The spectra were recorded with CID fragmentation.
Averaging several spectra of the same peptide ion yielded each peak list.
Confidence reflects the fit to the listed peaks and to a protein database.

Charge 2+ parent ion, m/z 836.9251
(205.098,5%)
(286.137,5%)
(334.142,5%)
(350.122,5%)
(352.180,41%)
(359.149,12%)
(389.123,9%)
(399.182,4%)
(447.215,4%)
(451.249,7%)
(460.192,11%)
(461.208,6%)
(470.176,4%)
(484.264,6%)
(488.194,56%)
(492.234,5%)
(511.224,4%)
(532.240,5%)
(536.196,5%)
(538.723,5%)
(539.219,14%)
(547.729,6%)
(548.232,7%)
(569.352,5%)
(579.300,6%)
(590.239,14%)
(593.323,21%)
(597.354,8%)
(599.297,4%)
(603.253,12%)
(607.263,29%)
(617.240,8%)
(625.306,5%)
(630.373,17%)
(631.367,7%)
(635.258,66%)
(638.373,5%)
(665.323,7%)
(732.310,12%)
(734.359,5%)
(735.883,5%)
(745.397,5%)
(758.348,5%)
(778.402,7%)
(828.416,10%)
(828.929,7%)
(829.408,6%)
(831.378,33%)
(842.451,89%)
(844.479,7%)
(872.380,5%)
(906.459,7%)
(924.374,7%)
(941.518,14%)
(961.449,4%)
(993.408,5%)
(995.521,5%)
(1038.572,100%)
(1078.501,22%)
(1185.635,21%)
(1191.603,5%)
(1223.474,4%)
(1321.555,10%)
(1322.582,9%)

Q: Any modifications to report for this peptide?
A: No modification to report.

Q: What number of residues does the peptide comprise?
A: 16 residues long.

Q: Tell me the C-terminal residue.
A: K (lysine).

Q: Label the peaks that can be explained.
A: 630.373 [y6] | 745.397 [y7 +D] | 842.451 [y8 +P] | 941.518 [y9 +V] | 1038.572 [y10 +P] | 1185.635 [y11 +F] | 593.323 [y11^2] | 735.883 [y14^2 +VGE] | 359.149 [b4] | 488.194 [b5 +E] | 635.258 [b6 +F] | 732.310 [b7 +P] | 831.378 [b8 +V] | 460.192 [a5] | 607.263 [a6] | 286.137 [int(VGE)] | 484.264 [int(PSSLV)] | 631.367 [y6 M+1]

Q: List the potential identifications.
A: SDVGEFPVPDPSSLVK
Chance of being right: 99%
Alternative assignments: nothing close

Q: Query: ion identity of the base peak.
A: The annotation at m/z 1038.572 is y10, which stands for the last 10 residues (PVPDPSSLVK), charge 1+.

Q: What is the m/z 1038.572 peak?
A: The ion y10 accounts for m/z 1038.572: the last 10 residues (PVPDPSSLVK), charge 1+.